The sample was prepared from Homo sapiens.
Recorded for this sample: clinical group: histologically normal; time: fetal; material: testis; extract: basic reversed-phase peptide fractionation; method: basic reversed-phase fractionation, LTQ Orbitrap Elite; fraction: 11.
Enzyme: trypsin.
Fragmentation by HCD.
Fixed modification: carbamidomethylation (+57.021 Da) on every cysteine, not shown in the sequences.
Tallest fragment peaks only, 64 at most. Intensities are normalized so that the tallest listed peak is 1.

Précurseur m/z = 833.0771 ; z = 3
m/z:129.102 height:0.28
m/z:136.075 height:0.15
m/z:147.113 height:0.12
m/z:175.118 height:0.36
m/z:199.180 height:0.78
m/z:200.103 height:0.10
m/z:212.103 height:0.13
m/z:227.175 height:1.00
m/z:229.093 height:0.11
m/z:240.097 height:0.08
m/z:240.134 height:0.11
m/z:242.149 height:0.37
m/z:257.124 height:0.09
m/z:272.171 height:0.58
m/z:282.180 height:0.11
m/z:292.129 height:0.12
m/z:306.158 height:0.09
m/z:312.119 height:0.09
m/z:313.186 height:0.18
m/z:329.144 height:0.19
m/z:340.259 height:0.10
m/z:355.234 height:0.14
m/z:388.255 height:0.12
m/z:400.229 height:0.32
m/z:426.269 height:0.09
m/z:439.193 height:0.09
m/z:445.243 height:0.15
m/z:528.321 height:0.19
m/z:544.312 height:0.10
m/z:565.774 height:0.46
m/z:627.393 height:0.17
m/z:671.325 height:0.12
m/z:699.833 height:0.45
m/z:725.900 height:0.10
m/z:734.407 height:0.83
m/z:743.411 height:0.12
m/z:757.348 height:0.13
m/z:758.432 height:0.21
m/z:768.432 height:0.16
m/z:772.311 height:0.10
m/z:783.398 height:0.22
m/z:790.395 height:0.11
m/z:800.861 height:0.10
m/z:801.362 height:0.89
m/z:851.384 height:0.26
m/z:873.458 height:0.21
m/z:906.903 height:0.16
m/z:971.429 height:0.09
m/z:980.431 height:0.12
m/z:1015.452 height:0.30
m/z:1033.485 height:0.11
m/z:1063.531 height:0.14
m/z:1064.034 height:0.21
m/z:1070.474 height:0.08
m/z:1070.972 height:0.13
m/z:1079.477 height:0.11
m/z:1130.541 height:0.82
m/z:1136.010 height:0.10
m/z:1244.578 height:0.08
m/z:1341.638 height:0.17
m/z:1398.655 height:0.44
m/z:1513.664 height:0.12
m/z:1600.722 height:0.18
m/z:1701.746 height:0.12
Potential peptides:
1. LLIQAEQTSDGPNPCDMVKQPR, 99%
Chemical formula: C104H173N31O36S2 | Calculated monoisotopic mass: 2496.2101 Da | Mass error: -0.2 ppm | Intensity explained: 65% | Protein match: Voltage-dependent calcium channel subunit alpha-2/delta-1 (CACNA2D1, P54289) | Position in protein: 1030-1051 | Measured neutral mass: 2496.209 Da | Order taken from the database: A5-Q7
Marked peaks:
m/z:129.102 height:0.28 label:unknown
m/z:136.075 height:0.15 label:unknown
m/z:147.113 height:0.12 label:unknown
m/z:175.118 height:0.36 label:y1
m/z:199.180 height:0.78 label:a2
m/z:200.103 height:0.10 label:internal QA
m/z:212.103 height:0.13 label:internal PN
m/z:227.175 height:1.00 label:b2
m/z:229.093 height:0.11 label:unknown
m/z:240.097 height:0.08 label:unknown
m/z:240.134 height:0.11 label:unknown
m/z:242.149 height:0.37 label:internal IQ
m/z:257.124 height:0.09 label:unknown
m/z:272.171 height:0.58 label:y2
m/z:282.180 height:0.11 label:unknown
m/z:292.129 height:0.12 label:unknown
m/z:306.158 height:0.09 label:unknown
m/z:312.119 height:0.09 label:unknown
m/z:313.186 height:0.18 label:internal IQA
m/z:329.144 height:0.19 label:internal QAE
m/z:340.259 height:0.10 label:b3
m/z:355.234 height:0.14 label:internal LIQ
m/z:388.255 height:0.12 label:unknown
m/z:400.229 height:0.32 label:y3
m/z:426.269 height:0.09 label:internal LIQA
m/z:439.193 height:0.09 label:unknown
m/z:445.243 height:0.15 label:unknown
m/z:528.321 height:0.19 label:y4
m/z:544.312 height:0.10 label:unknown
m/z:565.774 height:0.46 label:y9++
m/z:627.393 height:0.17 label:y5
m/z:671.325 height:0.12 label:y11++
m/z:699.833 height:0.45 label:y12++
m/z:725.900 height:0.10 label:unknown
m/z:734.407 height:0.83 label:unknown
m/z:743.411 height:0.12 label:unknown
m/z:757.348 height:0.13 label:y13++
m/z:758.432 height:0.21 label:y6
m/z:768.432 height:0.16 label:unknown
m/z:772.311 height:0.10 label:unknown
m/z:783.398 height:0.22 label:unknown
m/z:790.395 height:0.11 label:unknown
m/z:800.861 height:0.10 label:y14++
m/z:801.362 height:0.89 label:unknown
m/z:851.384 height:0.26 label:y15++
m/z:873.458 height:0.21 label:y7
m/z:906.903 height:0.16 label:y16-NH3++
m/z:971.429 height:0.09 label:y17-NH3++
m/z:980.431 height:0.12 label:unknown
m/z:1015.452 height:0.30 label:y18++
m/z:1033.485 height:0.11 label:y8
m/z:1063.531 height:0.14 label:unknown
m/z:1064.034 height:0.21 label:unknown
m/z:1070.474 height:0.08 label:y19-H2O++
m/z:1070.972 height:0.13 label:y19-NH3++
m/z:1079.477 height:0.11 label:y19++
m/z:1130.541 height:0.82 label:y9
m/z:1136.010 height:0.10 label:unknown
m/z:1244.578 height:0.08 label:y10
m/z:1341.638 height:0.17 label:y11
m/z:1398.655 height:0.44 label:y12
m/z:1513.664 height:0.12 label:unknown
m/z:1600.722 height:0.18 label:y14
m/z:1701.746 height:0.12 label:y15